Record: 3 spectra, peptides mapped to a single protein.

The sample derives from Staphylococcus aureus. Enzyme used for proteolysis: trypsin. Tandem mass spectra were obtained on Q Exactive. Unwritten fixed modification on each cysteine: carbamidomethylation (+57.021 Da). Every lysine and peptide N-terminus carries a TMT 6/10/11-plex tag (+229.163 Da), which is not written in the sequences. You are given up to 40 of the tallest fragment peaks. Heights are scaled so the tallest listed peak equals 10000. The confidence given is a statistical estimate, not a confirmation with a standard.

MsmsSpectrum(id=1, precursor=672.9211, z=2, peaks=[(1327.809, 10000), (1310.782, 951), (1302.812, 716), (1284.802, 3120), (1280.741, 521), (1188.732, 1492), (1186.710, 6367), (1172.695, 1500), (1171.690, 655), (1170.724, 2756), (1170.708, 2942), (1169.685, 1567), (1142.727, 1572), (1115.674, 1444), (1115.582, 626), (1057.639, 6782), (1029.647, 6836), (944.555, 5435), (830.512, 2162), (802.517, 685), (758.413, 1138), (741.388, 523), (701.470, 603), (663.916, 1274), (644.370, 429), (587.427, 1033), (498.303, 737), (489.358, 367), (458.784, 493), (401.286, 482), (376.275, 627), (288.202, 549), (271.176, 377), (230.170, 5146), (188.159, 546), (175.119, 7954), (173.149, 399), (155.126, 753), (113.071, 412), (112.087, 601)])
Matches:
- KNENLLR | very high, 99%
Labelled peaks: imm R-NH3 at 112.087; y(1) at 175.119; intact tag at 230.170; y(2)-NH3 at 271.176; y(2) at 288.202; y(3) at 401.286; y(4)-NH3 at 498.303; b(1) at 587.427; y(5) at 644.370; p-H2O++ at 663.916; b(2) at 701.470; y(6)-NH3 at 741.388; y(6) at 758.413; a(3) at 802.517; b(3) at 830.512; b(4) at 944.555; a(5) at 1029.647; b(5) at 1057.639; a(6) at 1142.727; b(6) at 1170.724

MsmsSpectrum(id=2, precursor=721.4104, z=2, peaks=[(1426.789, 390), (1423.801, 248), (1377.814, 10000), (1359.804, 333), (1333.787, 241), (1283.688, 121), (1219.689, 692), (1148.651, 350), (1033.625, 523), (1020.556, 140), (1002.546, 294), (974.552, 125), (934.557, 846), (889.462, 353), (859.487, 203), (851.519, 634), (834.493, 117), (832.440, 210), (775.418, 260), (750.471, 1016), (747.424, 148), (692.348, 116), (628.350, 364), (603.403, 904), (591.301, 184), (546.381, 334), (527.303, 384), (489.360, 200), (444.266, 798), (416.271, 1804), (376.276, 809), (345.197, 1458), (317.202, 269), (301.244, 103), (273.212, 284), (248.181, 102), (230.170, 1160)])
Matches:
- DVM(ox)TFGGLK | very high, 99%
Labelled peaks: intact tag at 230.170; a(1) at 317.202; b(1) at 345.197; y(1) at 376.276; a(2) at 416.271; b(2) at 444.266; y(2) at 489.360; b(3)-CH4SO at 527.303; y(3) at 546.381; b(3) at 591.301; y(4) at 603.403; b(4)-CH4SO at 628.350; b(4) at 692.348; y(5) at 750.471; b(5)-CH4SO at 775.418; b(6)-CH4SO at 832.440; y(6)-NH3 at 834.493; y(6) at 851.519; b(7)-CH4SO at 889.462; y(7)-CH4SO at 934.557; b(8)-CH4SO at 1002.546; y(8)-CH4SO at 1033.625

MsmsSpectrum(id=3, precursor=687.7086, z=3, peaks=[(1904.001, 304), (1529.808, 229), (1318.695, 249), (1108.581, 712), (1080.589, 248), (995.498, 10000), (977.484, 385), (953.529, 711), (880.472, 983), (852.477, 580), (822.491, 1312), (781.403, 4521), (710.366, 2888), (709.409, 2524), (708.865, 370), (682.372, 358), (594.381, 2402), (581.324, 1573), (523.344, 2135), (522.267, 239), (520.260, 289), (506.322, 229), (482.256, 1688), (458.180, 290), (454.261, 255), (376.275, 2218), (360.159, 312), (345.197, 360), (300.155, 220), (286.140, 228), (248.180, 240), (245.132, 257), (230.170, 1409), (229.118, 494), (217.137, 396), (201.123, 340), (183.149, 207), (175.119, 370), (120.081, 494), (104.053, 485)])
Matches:
- DHVEAVDIMLDAFK | very high, 99%
Labelled peaks: imm M at 104.053; imm F at 120.081; int VE-CO at 201.123; int IM-CO at 217.137; int VE at 229.118; intact tag at 230.170; int IM at 245.132; int AVD at 286.140; int VEA at 300.155; b(1) at 345.197; int DIM at 360.159; y(1) at 376.275; a(2) at 454.261; b(2) at 482.256; y(2)-NH3 at 506.322; y(2) at 523.344; b(3) at 581.324; y(3) at 594.381; a(4) at 682.372; y(4) at 709.409; b(4) at 710.366; b(5) at 781.403; y(5) at 822.491; a(6) at 852.477; b(6) at 880.472; y(6) at 953.529; b(7)-H2O at 977.484; b(7) at 995.498; a(8) at 1080.589; b(8) at 1108.581

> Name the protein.
Acetate kinase (ackA, Q931P6).

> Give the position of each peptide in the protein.
DHVEAVDIMLDAFK (60-73), KNENLLR (357-363), DVMTFGGLK (392-400).

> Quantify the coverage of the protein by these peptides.
Of the 400 residues in the protein, the peptides cover 30, or 8%.